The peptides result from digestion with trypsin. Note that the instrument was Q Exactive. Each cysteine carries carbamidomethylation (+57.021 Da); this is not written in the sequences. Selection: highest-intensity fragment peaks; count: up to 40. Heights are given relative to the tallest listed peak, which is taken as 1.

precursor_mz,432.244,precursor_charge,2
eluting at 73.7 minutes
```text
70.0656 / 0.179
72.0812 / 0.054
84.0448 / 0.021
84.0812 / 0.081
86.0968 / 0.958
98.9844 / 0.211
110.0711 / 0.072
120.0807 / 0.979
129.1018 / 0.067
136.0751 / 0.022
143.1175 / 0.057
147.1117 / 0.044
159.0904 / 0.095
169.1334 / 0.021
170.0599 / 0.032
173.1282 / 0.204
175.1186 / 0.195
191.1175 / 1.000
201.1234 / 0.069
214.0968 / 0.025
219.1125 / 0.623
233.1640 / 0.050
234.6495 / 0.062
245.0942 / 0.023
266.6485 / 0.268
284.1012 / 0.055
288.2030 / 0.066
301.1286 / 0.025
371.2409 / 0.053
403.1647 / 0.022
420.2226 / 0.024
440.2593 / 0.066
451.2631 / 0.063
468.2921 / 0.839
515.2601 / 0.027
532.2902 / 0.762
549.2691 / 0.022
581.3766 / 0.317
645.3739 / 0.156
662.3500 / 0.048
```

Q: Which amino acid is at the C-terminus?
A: It is arginine (R).

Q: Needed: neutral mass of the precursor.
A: That works out to 862.473 Da: (m/z − 1.00728) × 2.

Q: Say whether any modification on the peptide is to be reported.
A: Yep: oxidation on M5.

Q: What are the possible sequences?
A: AFLPM(+15.99)IR
Reliability: 95%
Lower-ranked matches: -

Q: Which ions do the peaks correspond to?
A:
191.1175	a2
120.0807	imm. F
86.0968	imm. L/I
468.2921	y4-CH4SO
532.2902	y4
219.1125	b2
581.3766	y5-CH4SO
266.6485	y4²⁺
175.1186	y1
70.0656	imm. P
645.3739	y5
288.2030	y2
234.6495	y4-CH4SO²⁺
371.2409	y3-CH4SO
515.2601	y4-NH3
245.0942	internal PM(+15.99)